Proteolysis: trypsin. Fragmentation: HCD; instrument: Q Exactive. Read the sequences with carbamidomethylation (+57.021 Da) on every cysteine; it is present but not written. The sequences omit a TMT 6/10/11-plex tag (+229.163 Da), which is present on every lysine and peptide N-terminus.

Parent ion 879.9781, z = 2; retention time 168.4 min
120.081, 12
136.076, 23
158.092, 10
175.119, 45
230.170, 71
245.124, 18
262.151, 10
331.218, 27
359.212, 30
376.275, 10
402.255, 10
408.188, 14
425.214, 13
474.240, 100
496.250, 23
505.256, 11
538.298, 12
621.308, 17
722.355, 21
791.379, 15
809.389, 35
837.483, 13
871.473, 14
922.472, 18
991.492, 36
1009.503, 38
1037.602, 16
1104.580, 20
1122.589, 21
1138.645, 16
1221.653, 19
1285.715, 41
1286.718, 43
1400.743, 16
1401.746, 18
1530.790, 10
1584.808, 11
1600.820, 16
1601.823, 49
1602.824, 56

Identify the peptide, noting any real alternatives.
{"EDFTSLSLVLYSR": "near certain, 99%"}

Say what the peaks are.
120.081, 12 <imm. F>
136.076, 23 <imm. Y>
158.092, 10 <y1-NH3>
175.119, 45 <y1>
230.170, 71 <cleaved tag>
245.124, 18 <y2-NH3>
262.151, 10 <y2>
331.218, 27 <a1>
359.212, 30 <b1>
376.275, 10 <n/a>
402.255, 10 <n/a>
408.188, 14 <y3-NH3>
425.214, 13 <y3>
474.240, 100 <b2>
496.250, 23 <n/a>
505.256, 11 <n/a>
538.298, 12 <y4>
621.308, 17 <b3>
722.355, 21 <b4>
791.379, 15 <b5-H2O>
809.389, 35 <b5>
837.483, 13 <y7>
871.473, 14 <n/a>
922.472, 18 <b6>
991.492, 36 <b7-H2O>
1009.503, 38 <b7>
1037.602, 16 <y9>
1104.580, 20 <b8-H2O>
1122.589, 21 <b8>
1138.645, 16 <y10>
1221.653, 19 <b9>
1285.715, 41 <y11>
1286.718, 43 <y11 iso1>
1400.743, 16 <y12>
1401.746, 18 <y12 iso1>
1530.790, 10 <n/a>
1584.808, 11 <n/a>
1600.820, 16 <n/a>
1601.823, 49 <n/a>
1602.824, 56 <n/a>

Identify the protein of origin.
Vitamin D-binding protein (GC, P02774), residues 38 to 50.